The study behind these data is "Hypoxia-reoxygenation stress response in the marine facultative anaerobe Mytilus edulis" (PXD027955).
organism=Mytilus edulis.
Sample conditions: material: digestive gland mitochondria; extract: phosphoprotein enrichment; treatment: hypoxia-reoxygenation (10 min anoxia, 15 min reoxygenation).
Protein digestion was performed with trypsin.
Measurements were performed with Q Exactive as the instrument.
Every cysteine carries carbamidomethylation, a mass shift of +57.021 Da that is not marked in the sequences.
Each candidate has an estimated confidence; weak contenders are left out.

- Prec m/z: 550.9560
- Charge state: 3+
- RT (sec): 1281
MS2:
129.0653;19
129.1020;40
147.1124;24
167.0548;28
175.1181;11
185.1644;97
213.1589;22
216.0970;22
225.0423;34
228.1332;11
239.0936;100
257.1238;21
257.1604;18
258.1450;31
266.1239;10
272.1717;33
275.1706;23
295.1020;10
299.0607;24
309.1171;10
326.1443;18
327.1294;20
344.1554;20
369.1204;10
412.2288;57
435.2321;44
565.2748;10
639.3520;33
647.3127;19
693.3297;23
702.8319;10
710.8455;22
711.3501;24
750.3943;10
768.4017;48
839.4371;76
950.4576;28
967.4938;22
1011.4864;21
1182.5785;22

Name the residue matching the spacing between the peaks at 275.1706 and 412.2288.
The difference is 137.0582, which corresponds to histidine (H), residue mass 137.0589.

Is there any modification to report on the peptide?
No, none to report.

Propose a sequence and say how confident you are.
{"LVQQSQQAENLHQK": "99%"}

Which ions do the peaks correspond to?
129.1020: y1-H2O
147.1124: y1
185.1644: a2
213.1589: b2
216.0970: QS internal
228.1332: VQ internal
257.1238: QQ internal
257.1604: y2-H2O
258.1450: y2-NH3
266.1239: HQ internal
275.1706: y2
326.1443: QQS-H2O internal
344.1554: QQS internal
412.2288: y3
639.3520: y5
647.3127: y11-NH3++
710.8455: y12-H2O++
711.3501: y12-H2O++ 13C
750.3943: y6-H2O
768.4017: y6
839.4371: y7
950.4576: y8-NH3
967.4938: y8
1182.5785: y10

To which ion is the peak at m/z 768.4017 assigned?
The ion y6 gives the peak at m/z 768.4017; it corresponds to the last 6 residues (ENLHQK), charge 1+.

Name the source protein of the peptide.
NBR1 (MEDL_39668, A0A8S3T7U4), residues 357 to 370.

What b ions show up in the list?
b2.